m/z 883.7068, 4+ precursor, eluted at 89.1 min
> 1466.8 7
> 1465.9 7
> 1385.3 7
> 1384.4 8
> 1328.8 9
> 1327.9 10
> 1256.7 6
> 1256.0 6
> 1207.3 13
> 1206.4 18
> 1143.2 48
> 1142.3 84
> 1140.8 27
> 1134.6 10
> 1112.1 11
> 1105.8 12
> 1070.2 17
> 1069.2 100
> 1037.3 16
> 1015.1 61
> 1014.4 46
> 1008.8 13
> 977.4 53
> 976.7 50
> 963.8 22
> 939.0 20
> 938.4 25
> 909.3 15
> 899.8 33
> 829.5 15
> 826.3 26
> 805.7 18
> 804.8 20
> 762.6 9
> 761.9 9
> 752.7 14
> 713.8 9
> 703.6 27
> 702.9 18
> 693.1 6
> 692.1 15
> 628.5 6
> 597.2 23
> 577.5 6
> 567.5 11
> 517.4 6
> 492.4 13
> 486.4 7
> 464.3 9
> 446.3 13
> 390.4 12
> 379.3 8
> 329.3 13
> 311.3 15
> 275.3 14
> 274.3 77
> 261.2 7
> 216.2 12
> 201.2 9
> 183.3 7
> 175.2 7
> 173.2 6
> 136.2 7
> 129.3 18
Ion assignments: y1 +R at 175.2, y2 +V at 274.3, y4 +PD at 486.4, y6 2+ +RH at 390.4, y10 2+ at 597.2, y12 2+ +PD at 702.9, y13 2+ +V at 752.7, y15 2+ +FF at 899.8, y16 2+ +Q at 963.8, y17 2+ +F at 1037.3, y19 2+ +PL at 1142.3, y19 3+ at 761.9, y20 3+ +K at 804.8, y21 2+ +V at 1256.0, y23 3+ +SQ at 909.3, y24 3+ +S at 938.4, y25 3+ +D at 976.7, y26 3+ +L at 1014.4, b2 +LS at 201.2, b3 +Q at 329.3, b4 +Y at 492.4, b17 2+ at 1015.1, b2-H2O at 183.3, b3-H2O at 311.3, a2 at 173.2, a4 at 464.3, y20 2+ or b21 2+ at 1206.4, immonium Y at 136.2
Matches:
#1 LSQYLDSSQVKPLFQFFVPDALNDRHPDVR - firm, 99%
Modified residues: none; Theoretical neutral mass: 3530.7947 Da; Mass error: +1.0 ppm; Matched intensity: 51%; Backbone bonds with an ion: 19 of 29; From protein: Stalled ribosome sensor GCN1 (GCN1, Q92616); Neutral mass: 3530.798 Da

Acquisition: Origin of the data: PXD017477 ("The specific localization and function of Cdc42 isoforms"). Source organism: Homo sapiens. GFP-Trap pull-down from transfected HEK cell lysates, on-bead trypsin/LysC digestion, C18 StageTip desalting; nanoLC C18 50 cm, 100 min gradient, Orbitrap Fusion with HCD and ion-trap MS/MS; Sequest HT/Proteome Discoverer search results (.msf). Recorded for this sample: strain: HEK; material: cell lysate; extract: GFP-Trap immunoprecipitation, on-bead trypsin/LysC digest; time: 2 days after transfection. Proteolytic enzyme: trypsin. The measurements used Orbitrap Fusion as the mass spectrometer and HCD for fragmentation. Fragment tolerance: 0.5 m/z.